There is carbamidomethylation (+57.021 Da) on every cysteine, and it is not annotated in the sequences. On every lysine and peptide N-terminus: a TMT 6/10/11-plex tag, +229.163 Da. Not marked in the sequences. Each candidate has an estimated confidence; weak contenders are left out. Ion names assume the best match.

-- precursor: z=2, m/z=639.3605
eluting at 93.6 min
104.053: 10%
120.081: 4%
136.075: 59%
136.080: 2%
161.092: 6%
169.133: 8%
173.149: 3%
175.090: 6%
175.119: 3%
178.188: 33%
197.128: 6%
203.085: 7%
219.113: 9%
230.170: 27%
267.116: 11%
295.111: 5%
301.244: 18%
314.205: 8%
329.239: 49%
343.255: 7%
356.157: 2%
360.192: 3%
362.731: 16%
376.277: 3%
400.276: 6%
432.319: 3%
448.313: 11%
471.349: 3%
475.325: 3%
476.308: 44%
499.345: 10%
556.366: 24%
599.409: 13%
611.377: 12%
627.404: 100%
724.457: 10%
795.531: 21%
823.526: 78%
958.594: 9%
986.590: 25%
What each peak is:
| m/z | ion |
|---|---|
| 104.053 | M immonium |
| 136.075 | Y immonium |
| 161.092 | y2 |
| 169.133 | internal PV-CO |
| 175.090 | internal MA-CO |
| 197.128 | internal PV |
| 203.085 | internal MA |
| 230.170 | intact tag |
| 267.116 | internal YM-CO |
| 295.111 | internal YM |
| 343.255 | b1 |
| 360.192 | internal PVY |
| 400.276 | b2 |
| 471.349 | a3 |
| 499.345 | b3 |
| 556.366 | b4 |
| 599.409 | a5 |
| 627.404 | b5 |
| 724.457 | b6 |
| 795.531 | a7 |
| 823.526 | b7 |
| 958.594 | a8 |
| 986.590 | b8 |
Best hit: IGVGAPVYMAA (almost certain, 99%)
Modified residues: only the fixed ones
Calculated monoisotopic mass: 1276.7052 Da
Mass error: +0.9 ppm
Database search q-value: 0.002
Organism: Homo sapiens
Cleavage: one end was not made by the enzyme

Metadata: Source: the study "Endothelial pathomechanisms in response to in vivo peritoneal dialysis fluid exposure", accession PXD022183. Sampled organism(s): Homo sapiens. For digestion, trypsin was used. Peptides were fragmented with HCD and the spectra were recorded on Q Exactive.